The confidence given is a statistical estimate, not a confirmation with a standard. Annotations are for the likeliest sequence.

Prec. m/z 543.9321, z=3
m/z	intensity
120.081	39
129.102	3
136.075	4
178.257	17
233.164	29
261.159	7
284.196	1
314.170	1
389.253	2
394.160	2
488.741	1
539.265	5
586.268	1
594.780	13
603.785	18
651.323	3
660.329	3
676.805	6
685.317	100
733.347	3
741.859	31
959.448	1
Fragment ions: 394.160 y3 +PDY, 539.265 y8++, 603.785 y9++ +E, 685.317 y10++ +Y, 741.859 y11++ +L, 261.159 b2 +FL, 594.780 y9-H2O++, 676.805 y10-NH3++, 733.347 y11-NH3++, 233.164 a2, 120.081 immonium F, 136.075 immonium Y
Best match: FLYEYARRHPDY (0.90)
Modified residues: none | Molecular formula: C77H104N20O20 | Calculated monoisotopic mass: 1628.7736 Da | Precursor error: +0.5 ppm | Explained intensity: 88% | Bond coverage: 5 of 11 | Source protein: Albumin (ALB, P02768) | Measured neutral mass: 1628.774 Da

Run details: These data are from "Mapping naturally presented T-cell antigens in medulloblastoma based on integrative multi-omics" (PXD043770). This sample is of Homo sapiens origin. Sample conditions: material: brain tumor tissue; clinical group: medulloblastoma; extract: HLA class II immunoprecipitation (Tü39 and L243). The peptides under study were measured in the absence of a protease digestion step. These are HCD spectra acquired on Orbitrap Fusion Lumos.